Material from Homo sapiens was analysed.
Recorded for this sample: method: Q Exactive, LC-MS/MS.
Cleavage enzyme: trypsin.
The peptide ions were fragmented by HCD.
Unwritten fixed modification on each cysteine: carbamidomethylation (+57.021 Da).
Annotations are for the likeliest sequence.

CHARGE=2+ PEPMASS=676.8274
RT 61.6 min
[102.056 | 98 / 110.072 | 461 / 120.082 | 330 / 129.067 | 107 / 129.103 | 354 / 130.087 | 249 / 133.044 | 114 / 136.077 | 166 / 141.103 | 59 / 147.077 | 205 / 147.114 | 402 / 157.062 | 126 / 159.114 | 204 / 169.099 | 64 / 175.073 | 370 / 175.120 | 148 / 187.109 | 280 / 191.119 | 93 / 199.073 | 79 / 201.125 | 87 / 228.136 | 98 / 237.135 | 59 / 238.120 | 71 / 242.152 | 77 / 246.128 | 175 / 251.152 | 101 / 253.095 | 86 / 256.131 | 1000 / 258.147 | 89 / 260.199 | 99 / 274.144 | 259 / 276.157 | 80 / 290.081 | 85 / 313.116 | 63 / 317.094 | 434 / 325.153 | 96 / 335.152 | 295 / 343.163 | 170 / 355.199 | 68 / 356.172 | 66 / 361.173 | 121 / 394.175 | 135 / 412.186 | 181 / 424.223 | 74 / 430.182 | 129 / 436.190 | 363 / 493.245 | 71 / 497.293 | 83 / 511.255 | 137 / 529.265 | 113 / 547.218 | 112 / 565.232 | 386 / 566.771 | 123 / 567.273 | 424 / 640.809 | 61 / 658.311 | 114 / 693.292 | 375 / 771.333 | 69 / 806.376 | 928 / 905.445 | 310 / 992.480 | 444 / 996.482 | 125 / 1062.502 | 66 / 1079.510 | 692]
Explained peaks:
ion	m/z
y1 +K	147.114
y2 +E	276.157
y3 +C	436.190
y4 +E	565.232
y5 +Q	693.292
y6 +L	806.376
y7 +V	905.445
y8 +S	992.480
y9 +S	1079.510
b2 +SS	175.073
b3 +V	274.144
b4 +S	361.173
y1-H2O	129.103
y1-NH3	130.087
y2-H2O	258.147
y4-H2O	547.218
b2-H2O	157.062
b3-H2O	256.131
b4-H2O	343.163
b6-H2O	529.265
a2	147.077
SV-CO internal	159.114
SV-H2O internal	169.099
SV internal	187.109
LQ internal	242.152
EC internal	290.081
immonium E	102.056
immonium C(cam)	133.044
Best candidate: SSVSSVLQECEK
Certainty: 99%
Next best: n/a
Modified residues: only the fixed ones; Bonds covered: 10 of 11; Measured neutral mass: 1351.640 Da; Residues whose order the peaks leave open: none